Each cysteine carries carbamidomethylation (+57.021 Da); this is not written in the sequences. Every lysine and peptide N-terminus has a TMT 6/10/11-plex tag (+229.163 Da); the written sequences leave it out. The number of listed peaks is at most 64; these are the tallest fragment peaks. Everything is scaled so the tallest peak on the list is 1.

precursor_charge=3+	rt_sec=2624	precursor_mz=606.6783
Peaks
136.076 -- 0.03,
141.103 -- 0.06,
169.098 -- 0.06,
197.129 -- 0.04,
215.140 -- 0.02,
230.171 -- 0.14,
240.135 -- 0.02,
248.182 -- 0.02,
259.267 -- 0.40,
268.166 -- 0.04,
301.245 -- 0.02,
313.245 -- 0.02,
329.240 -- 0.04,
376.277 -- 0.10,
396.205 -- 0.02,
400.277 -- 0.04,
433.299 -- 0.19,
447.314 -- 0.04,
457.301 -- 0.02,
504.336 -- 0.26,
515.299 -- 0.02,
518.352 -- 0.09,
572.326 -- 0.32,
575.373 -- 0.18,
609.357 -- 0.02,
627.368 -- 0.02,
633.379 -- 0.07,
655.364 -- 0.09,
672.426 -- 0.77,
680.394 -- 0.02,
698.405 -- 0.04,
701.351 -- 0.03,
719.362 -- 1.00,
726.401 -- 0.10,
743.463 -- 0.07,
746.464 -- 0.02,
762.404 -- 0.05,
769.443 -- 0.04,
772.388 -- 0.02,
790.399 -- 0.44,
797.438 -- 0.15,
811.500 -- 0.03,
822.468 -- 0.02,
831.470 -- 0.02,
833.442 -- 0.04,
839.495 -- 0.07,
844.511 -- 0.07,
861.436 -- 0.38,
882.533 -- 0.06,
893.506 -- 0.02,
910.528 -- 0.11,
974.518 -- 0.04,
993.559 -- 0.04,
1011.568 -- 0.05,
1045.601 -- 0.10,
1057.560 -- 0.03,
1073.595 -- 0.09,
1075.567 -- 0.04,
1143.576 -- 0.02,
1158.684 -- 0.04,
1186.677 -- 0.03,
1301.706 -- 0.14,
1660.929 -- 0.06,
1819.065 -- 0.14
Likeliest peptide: VAGDM(+15.99)AAITAPAAGK (confidence 0.99)
PTMs: oxidation on M5
Bonds covered: 14 of 14
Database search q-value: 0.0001
Source protein: Putative efflux system component YhbJ (yhbJ, O31593)
Protein positions: 53-67
Measured neutral mass: 1817.013 Da
Explained peaks: int. AP-CO 141.103, int. AP 169.098, int. IT-H2O 197.129, int. IT 215.140, cleaved tag 230.171, int. APA 240.135, a1 301.245, b1 329.240, y1 376.277, b2 400.277, y2 433.299, b3 457.301, y3 504.336, b4 572.326, y4 575.373, b5-CH4SO 655.364, y5 672.426, b5-H2O 701.351, b5 719.362, b6-CH4SO 726.401, y6 743.463, a6 762.404, b6-H2O 772.388, b6 790.399, b7-CH4SO 797.438, a7 833.442, y7 844.511, b7 861.436, b8-CH4SO 910.528, b8 974.518, b9-CH4SO 1011.568, b9-H2O 1057.560, b9 1075.567

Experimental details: Species of origin: Bacillus subtilis PY79. Experimental condition: strain: PY79; material: mature spores; extract: high pH reversed-phase peptide fraction; fraction: 4. The protease here was trypsin. Instrument used: Orbitrap Fusion.